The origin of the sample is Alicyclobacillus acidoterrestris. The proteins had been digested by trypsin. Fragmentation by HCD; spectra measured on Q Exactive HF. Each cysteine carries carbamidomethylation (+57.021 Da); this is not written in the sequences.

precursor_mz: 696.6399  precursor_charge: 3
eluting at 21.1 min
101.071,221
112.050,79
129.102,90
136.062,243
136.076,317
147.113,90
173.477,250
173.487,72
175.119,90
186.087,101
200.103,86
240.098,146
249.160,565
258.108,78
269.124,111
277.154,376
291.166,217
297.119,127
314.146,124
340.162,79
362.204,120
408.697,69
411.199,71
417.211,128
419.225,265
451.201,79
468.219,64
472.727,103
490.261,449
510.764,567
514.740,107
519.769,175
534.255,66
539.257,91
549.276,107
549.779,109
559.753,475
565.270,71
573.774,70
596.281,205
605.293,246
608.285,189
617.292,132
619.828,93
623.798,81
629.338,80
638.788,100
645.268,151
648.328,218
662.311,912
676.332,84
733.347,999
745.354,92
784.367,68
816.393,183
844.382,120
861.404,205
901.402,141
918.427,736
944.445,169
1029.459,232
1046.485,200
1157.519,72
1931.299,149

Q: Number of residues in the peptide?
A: 21 residues.

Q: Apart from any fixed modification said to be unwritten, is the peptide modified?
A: Reportable modification: yes; phosphorylation on S7.

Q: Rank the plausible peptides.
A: LYEQAAS[Phospho]AQQGQAGDAGAGSK
Probability correct: 0.99

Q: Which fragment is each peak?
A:
mz,ion
147.113,y1
291.166,y3
362.204,y4
419.225,y5
490.261,y6
662.311,y8
733.347,y9
861.404,y10
918.427,y11
1046.485,y12
277.154,b2
534.255,b4
605.293,b5
676.332,b6
129.102,y1-H2O
844.382,y10-NH3
901.402,y11-NH3
451.201,y11-NH3²⁺
1029.459,y12-NH3
514.740,y12-H2O²⁺
1157.519,y13-NH3
745.354,b7-H3PO4
816.393,b8-H3PO4
944.445,b9-H3PO4
249.160,a2
186.087,QG internal
200.103,QA internal
240.098,EQ-H2O internal
258.108,EQ internal
314.146,QQG internal
101.071,Imm-Q
136.076,Imm-Y